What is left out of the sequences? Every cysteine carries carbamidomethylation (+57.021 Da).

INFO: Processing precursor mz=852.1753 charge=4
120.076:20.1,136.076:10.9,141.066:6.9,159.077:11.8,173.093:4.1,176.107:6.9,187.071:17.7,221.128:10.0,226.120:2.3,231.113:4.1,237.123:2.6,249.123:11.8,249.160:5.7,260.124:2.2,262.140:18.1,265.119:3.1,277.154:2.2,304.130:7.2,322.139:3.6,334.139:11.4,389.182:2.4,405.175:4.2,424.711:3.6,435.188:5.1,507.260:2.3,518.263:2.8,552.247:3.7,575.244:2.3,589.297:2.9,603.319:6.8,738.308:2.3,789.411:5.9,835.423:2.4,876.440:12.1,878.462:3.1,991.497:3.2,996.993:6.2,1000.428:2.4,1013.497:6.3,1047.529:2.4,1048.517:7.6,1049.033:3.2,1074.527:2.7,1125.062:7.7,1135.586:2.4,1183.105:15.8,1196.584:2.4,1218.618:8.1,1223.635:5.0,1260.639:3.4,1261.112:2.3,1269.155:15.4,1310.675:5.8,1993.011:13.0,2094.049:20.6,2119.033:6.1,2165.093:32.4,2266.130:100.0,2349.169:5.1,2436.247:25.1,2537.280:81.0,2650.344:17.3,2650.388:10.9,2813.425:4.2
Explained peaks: {"603.32": "y11++", "1993.01": "y18", "996.99": "y18++", "2094.05": "y19 +T", "1047.53": "y19++", "2165.09": "y20 +A", "2266.13": "y21 +T", "1183.11": "y22++ +V", "2436.25": "y23 +A", "1218.62": "y23++", "2537.28": "y24 +T", "1269.16": "y24++", "2650.39": "y25 +I", "2813.43": "y26 +Y", "187.07": "b2 +GE", "334.14": "b3 +F", "435.19": "b4 +T", "226.12": "y2-H2O", "1074.53": "y20-NH3++", "1125.06": "y21-NH3++", "1260.64": "y24-NH3++", "575.24": "b6-H2O", "738.31": "b7-H2O", "1048.52": "b20-H2O++", "159.08": "a2", "173.09": "internal TA", "221.13": "internal FT-CO", "231.11": "internal FT-H2O", "237.12": "internal TY-CO", "249.12": "internal FT", "249.16": "internal YI-CO", "260.12": "internal TGT", "265.12": "internal TY", "277.15": "internal YI", "304.13": "internal GTY-H2O", "322.14": "internal GTY", "136.08": "Imm-Y"}
ID: GEFTGTYITAVTATSNEIKESPLHGTQNTIN[-17.0265]K, 30% / GEFTGTYITAVTATSNEIKESPLHGTQN[-17.0265]TINK, 5% / another sequence or form, 65%
Observed mass: 3404.672 Da

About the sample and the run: The study covers Homo sapiens and Mus musculus. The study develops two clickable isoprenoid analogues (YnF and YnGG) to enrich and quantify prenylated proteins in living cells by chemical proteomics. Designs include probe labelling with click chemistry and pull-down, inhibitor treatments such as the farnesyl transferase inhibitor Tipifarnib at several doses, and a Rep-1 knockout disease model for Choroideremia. Protein cleavage by trypsin. For these measurements the instrument was Q Exactive.